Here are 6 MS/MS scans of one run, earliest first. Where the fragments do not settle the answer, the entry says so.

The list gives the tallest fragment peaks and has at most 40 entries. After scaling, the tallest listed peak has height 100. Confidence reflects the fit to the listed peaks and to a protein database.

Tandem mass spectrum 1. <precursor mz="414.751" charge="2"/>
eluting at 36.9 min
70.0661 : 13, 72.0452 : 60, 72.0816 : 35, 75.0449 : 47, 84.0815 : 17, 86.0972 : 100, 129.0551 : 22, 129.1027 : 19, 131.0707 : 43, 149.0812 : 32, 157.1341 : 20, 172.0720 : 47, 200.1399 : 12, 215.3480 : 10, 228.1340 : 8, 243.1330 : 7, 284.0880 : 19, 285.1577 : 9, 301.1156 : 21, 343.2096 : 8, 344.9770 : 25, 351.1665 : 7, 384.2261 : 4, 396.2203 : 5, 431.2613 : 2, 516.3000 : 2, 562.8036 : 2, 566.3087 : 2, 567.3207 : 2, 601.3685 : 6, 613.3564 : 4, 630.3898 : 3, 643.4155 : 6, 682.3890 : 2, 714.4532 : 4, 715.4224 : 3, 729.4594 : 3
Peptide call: LNGINLGK - 98%
Calculated monoisotopic mass: 827.4865 Da; Share of listed intensity explained: 28%
Identified fragments: {"84.0815": "imm K-NH3", "86.0972": "imm L/I", "129.1027": "y1-H2O", "200.1399": "a2", "228.1340": "b2", "285.1577": "b3", "431.2613": "y4", "601.3685": "y6", "682.3890": "b7", "715.4224": "y7"}

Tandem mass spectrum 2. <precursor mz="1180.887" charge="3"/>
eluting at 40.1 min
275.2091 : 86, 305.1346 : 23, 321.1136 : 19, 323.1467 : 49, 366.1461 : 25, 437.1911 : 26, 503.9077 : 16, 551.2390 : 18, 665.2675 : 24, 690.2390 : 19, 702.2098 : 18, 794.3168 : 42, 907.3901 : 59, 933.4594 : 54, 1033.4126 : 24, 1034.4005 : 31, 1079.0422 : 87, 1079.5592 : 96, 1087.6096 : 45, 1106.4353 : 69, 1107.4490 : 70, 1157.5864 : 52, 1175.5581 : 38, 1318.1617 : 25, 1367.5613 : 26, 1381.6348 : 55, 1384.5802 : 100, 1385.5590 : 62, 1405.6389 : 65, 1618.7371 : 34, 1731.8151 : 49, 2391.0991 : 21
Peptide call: NAHNNNEISSSTDPTNIINVNDKDNENSVDKK - 90%
Calculated monoisotopic mass: 3539.6360 Da; Share of listed intensity explained: 49%
Identified fragments: {"275.2091": "y2", "305.1346": "b3-H2O", "323.1467": "b3", "437.1911": "b4", "551.2390": "b5", "665.2675": "b6", "794.3168": "b7", "907.3901": "b8", "933.4594": "y8", "1079.0422": "y19^2", "1367.5613": "b13-NH3", "1384.5802": "b13", "1405.6389": "y12", "1618.7371": "y14"}

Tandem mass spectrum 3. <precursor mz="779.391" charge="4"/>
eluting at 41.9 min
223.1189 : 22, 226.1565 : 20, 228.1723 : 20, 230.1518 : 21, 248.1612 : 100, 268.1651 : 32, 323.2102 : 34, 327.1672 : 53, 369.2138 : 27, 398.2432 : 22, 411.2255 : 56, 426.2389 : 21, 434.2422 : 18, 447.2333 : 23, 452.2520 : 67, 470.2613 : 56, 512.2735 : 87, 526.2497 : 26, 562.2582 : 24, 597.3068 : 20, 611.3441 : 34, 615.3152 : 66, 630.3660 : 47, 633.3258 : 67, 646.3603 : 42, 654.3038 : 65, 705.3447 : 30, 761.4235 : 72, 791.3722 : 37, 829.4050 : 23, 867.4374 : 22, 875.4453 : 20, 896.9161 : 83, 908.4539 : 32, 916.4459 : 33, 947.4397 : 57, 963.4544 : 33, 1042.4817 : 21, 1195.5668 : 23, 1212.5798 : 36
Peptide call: KVIMSAPPKDDTPIYVM(+15.99)GINHHQYDTK - 75%; or KVIM(+15.99)SAPPKDDTPIYVMGINHHQYDTK - 15%
Localization is not certain.
Identified fragments, taking the likeliest candidate: {"228.1723": "b2", "230.1518": "y2-H2O", "248.1612": "y2", "323.2102": "internal PPK", "526.2497": "y4", "630.3660": "b6", "633.3258": "b12-H2O^2", "654.3038": "y5", "791.3722": "y6", "916.4459": "y15^2", "1042.4817": "y8", "1195.5668": "y10-NH3", "1212.5798": "y10"}

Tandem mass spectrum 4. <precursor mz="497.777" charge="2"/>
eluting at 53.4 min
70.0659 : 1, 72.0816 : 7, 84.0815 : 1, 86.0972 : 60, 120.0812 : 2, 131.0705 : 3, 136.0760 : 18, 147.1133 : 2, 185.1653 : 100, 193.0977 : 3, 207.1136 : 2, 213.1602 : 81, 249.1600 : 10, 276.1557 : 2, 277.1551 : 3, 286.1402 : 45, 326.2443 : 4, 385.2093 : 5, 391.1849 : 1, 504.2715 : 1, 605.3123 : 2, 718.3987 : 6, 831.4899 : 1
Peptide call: YLLTLDEK - 99%
Calculated monoisotopic mass: 993.5383 Da; Share of listed intensity explained: 30%
Identified fragments: {"84.0815": "imm K-NH3", "86.0972": "imm L/I", "136.0760": "imm Y", "147.1133": "y1", "249.1600": "a2", "276.1557": "y2", "277.1551": "b2", "391.1849": "y3", "504.2715": "y4", "605.3123": "y5", "718.3987": "y6", "831.4899": "y7"}

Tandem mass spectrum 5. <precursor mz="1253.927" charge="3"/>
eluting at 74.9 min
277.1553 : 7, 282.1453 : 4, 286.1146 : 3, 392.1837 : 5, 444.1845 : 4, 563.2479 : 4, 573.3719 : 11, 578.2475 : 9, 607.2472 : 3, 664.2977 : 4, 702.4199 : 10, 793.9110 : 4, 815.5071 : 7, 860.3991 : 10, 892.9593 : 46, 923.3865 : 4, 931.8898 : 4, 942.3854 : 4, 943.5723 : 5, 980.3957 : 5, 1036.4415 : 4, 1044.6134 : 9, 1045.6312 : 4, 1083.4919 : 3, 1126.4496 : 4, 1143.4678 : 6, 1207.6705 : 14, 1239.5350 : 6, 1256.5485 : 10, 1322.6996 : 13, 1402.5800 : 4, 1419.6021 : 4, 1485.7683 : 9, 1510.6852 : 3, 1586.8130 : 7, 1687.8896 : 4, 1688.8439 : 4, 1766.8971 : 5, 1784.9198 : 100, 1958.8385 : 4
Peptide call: YIDGNTYDSNIYSANNGIPTTYDYTQIEGQLKK - 99%
Calculated monoisotopic mass: 3758.7588 Da; Share of listed intensity explained: 84%
Identified fragments: {"277.1553": "b2", "286.1146": "internal NNG", "392.1837": "b3", "563.2479": "b5", "573.3719": "y5", "578.2475": "internal PTTYD", "664.2977": "b6", "702.4199": "y6", "793.9110": "y13^2", "815.5071": "y7", "892.9593": "y15^2", "942.3854": "b8", "943.5723": "y8", "1044.6134": "y9", "1126.4496": "b10-NH3", "1143.4678": "b10", "1207.6705": "y10", "1239.5350": "b11-NH3", "1256.5485": "b11", "1322.6996": "y11", "1402.5800": "b12-NH3", "1419.6021": "b12", "1485.7683": "y12", "1586.8130": "y13", "1766.8971": "y15-H2O", "1784.9198": "y15", "1958.8385": "b18-NH3"}

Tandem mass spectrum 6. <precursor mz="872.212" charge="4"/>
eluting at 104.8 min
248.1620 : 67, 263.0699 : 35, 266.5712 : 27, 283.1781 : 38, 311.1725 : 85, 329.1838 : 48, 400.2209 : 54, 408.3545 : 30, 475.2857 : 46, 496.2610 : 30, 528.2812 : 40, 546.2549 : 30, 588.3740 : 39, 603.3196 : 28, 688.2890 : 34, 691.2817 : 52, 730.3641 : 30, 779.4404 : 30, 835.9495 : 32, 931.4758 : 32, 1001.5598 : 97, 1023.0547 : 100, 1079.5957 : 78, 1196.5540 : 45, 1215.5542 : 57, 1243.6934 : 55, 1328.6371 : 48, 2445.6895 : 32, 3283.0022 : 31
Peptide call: NTLAQSGGLGSNDLINFLNQGKEIGENLLNITK - 90%
Calculated monoisotopic mass: 3484.8162 Da; Share of listed intensity explained: 63%
Identified fragments: {"248.1620": "y2", "311.1725": "b3-H2O", "329.1838": "b3", "400.2209": "b4", "475.2857": "y4", "528.2812": "b5", "588.3740": "y5", "835.9495": "y15^2", "1001.5598": "y9", "1023.0547": "y18^2", "1079.5957": "y19^2", "1215.5542": "b13", "1243.6934": "y11", "1328.6371": "b14"}

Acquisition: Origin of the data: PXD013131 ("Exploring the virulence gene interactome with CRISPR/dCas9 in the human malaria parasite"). The sample analysed here came from Plasmodium falciparum 3D7. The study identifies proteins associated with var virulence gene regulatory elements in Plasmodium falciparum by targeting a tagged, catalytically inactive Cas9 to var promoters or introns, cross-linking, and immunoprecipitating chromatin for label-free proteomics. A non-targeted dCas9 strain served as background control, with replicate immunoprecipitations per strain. Formaldehyde cross-linked ring-stage parasites, nuclear chromatin sonicated, anti-HA immunoprecipitation of dCas9-3HA, on-bead trypsin/LysC digestion, C18 StageTip desalting; nanoLC-MS/MS data-dependent label-free on Q Exactive HF-X. Recorded for this sample: strain: 3D7. The peptides result from digestion with trypsin. Fragmentation by HCD; spectra measured on Q Exactive HF-X.